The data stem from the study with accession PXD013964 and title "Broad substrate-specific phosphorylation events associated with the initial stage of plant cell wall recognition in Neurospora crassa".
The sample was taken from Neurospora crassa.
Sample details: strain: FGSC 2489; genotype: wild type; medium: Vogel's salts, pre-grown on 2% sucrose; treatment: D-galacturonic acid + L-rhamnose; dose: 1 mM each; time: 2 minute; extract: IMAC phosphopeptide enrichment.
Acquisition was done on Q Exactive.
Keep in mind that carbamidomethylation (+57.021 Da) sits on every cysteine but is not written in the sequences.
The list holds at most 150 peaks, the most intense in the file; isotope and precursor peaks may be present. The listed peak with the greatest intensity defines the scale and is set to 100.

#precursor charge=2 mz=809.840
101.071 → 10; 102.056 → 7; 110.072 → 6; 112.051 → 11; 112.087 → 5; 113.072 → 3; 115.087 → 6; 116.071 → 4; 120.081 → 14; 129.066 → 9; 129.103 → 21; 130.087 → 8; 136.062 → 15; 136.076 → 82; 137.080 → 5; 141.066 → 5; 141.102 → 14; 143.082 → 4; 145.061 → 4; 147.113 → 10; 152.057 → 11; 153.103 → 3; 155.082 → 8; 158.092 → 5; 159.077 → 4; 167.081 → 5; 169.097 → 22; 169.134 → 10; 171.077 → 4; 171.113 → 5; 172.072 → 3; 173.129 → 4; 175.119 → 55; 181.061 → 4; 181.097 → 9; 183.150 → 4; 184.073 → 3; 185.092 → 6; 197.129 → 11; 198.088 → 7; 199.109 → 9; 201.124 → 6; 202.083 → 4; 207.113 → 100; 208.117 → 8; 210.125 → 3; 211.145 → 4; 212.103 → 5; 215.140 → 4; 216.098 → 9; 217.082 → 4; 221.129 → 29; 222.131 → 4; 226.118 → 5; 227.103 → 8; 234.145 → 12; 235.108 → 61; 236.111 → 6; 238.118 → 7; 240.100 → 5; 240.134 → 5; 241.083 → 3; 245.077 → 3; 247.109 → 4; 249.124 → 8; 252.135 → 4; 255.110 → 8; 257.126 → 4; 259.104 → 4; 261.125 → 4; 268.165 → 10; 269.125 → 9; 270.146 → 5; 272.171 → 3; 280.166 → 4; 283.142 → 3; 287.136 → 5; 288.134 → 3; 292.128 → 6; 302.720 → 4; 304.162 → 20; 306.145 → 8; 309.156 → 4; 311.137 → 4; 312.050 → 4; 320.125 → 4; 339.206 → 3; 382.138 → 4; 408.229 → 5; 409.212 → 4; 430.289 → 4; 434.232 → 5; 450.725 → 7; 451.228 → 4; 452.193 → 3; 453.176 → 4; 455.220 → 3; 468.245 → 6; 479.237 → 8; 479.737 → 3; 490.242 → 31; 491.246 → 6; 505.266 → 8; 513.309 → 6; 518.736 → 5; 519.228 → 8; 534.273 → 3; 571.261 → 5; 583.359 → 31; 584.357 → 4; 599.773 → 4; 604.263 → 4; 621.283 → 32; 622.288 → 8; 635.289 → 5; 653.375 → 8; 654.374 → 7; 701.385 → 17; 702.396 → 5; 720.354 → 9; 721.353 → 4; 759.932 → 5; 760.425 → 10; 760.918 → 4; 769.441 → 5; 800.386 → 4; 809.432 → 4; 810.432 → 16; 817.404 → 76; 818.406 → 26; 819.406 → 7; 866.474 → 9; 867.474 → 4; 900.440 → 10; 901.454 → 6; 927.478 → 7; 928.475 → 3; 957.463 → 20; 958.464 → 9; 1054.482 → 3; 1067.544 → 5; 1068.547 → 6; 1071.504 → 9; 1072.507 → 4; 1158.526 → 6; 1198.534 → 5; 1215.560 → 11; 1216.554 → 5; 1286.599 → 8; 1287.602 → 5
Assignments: 101.071 = int. AG-CO, 102.056 = imm. E, 112.087 = imm. R-NH3, 129.066 = int. AG, 136.076 = imm. Y, 137.080 = imm. Y iso1, 145.061 = int. GS, 158.092 = y(1)-NH3+, 169.134 = int. PV-CO, 172.072 = int. NG, 175.119 = y(1)+, 184.073 = int. SN-H2O, 197.129 = int. PV, 198.088 = int. AGS-H2O, 202.083 = int. SN, 207.113 = a(2)+, 208.117 = a(2)+ iso1, 216.098 = int. AGS, 235.108 = b(2)+, 236.111 = b(2)+ iso1, 259.104 = int. GSN, 287.136 = y(2)-NH3+, 288.134 = b(3)-H2O+, 292.128 = int. YAG, 304.162 = y(2)+, 306.145 = b(3)+, 450.725 = y(7)-H3PO4++, 451.228 = y(7)-H3PO4++ iso1, 479.237 = y(8)-H3PO4++, 479.737 = y(8)-H3PO4++ iso1, 490.242 = y(3)+, 491.246 = y(3)+ iso1, 720.354 = y(5)+, 721.353 = y(5)+ iso1, 817.404 = y(6)+, 818.406 = y(6)+ iso1, 819.406 = y(6)+ iso2, 957.463 = y(8)-H3PO4+, 958.464 = y(8)-H3PO4+ iso1, 1071.504 = y(9)-H3PO4+, 1072.507 = y(9)-H3PO4+ iso1, 1215.560 = y(11)-H3PO4+, 1216.554 = y(11)-H3PO4+ iso1, 1286.599 = y(12)-H3PO4+, 1287.602 = y(12)-H3PO4+ iso1
Putative peptide: AYAGSNGT(ph)PVMWER (prob. 0.99)
Calculated monoisotopic mass: 1617.6647 Da
Measured neutral mass: 1617.665 Da